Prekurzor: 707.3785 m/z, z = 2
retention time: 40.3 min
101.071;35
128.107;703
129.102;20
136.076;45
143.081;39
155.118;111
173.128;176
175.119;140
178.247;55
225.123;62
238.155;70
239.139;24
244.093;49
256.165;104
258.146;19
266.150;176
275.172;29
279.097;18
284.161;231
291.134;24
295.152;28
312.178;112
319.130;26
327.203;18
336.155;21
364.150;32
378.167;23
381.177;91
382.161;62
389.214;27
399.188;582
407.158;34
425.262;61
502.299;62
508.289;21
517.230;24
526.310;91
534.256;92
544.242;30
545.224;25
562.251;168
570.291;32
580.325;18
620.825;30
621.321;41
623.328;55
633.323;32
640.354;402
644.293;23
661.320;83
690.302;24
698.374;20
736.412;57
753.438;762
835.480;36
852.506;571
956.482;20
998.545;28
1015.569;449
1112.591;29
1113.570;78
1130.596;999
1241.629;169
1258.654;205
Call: [+42.0106]-IQDYVINTLHR
Probability correct: 70%
Alternatives: other (confidence 30%)
Measured neutral mass: 1412.742 Da
Ion assignments: 101.071 imm Q, 128.107 a1, 136.076 imm Y, 175.119 y1, 244.093 QD internal, 256.165 a2, 266.150 b2-H2O, 279.097 DY internal, 284.161 b2, 295.152 y2-NH3, 312.178 y2, 327.203 VIN internal, 378.167 DYV internal, 381.177 b3-H2O, 382.161 b3-NH3, 399.188 b3, 407.158 QDY internal, 425.262 y3, 508.289 y8++, 526.310 y4, 534.256 a4, 544.242 b4-H2O, 545.224 b4-NH3, 562.251 b4, 620.825 y10-H2O++, 621.321 y10-NH3++, 623.328 y5-NH3, 633.323 a5, 640.354 y5, 644.293 b5-NH3, 661.320 b5, 698.374 prec-H2O++, 736.412 y6-NH3, 753.438 y6, 835.480 y7-NH3, 852.506 y7, 998.545 y8-NH3, 1015.569 y8, 1112.591 y9-H2O, 1113.570 y9-NH3, 1130.596 y9, 1241.629 y10-NH3, 1258.654 y10

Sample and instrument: Biological source: Prevotella intermedia ATCC 25611 = DSM 20706. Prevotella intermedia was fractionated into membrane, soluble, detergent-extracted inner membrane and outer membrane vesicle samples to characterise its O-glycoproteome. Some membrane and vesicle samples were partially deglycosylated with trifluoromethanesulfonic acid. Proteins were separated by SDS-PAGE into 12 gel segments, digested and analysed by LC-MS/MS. Experimental condition: strain: ATCC 25611. The proteins underwent trypsin digestion. Instrument: Orbitrap Fusion Lumos.